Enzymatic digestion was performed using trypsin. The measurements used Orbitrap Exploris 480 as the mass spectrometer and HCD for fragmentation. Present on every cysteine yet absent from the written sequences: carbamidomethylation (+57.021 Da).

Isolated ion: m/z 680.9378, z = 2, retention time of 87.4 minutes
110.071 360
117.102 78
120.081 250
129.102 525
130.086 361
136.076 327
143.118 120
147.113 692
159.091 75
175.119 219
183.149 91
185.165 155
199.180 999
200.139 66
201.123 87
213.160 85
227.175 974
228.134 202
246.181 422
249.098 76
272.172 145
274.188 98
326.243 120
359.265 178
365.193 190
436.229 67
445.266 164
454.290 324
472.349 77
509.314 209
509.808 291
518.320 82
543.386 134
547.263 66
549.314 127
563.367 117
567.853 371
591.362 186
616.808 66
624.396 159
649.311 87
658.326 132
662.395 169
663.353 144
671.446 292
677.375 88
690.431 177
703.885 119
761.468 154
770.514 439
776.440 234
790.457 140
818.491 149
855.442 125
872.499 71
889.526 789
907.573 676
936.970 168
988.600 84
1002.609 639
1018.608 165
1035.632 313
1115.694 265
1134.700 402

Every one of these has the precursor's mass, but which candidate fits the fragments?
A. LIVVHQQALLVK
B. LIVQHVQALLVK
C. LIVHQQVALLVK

The answer is B, LIVQHVQALLVK. A count of matched b and y ions gives 19 for A, 23 for B and 19 for C.

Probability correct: 0.99
Assigned peaks: 147.113 y1, 246.181 y2, 359.265 y3, 472.349 y4, 543.386 y5, 671.446 y6, 770.514 y7, 907.573 y8, 454.290 y8++, 1035.632 y9, 518.320 y9++, 1134.700 y10, 567.853 y10++, 624.396 y11++, 227.175 b2, 326.243 b3, 591.362 b5, 690.431 b6, 818.491 b7, 889.526 b8, 445.266 b8++, 1002.609 b9, 1115.694 b10, 129.102 y1-H2O, 130.086 y1-NH3, 1018.608 y9-NH3, 509.808 y9-NH3++, 872.499 b8-NH3, 199.180 a2, 563.367 a5, 185.165 int. IV-CO, 200.139 int. VQ-CO, 213.160 int. IV, 228.134 int. VQ, 365.193 int. VQH, 436.229 int. HVQA, 110.071 immonium H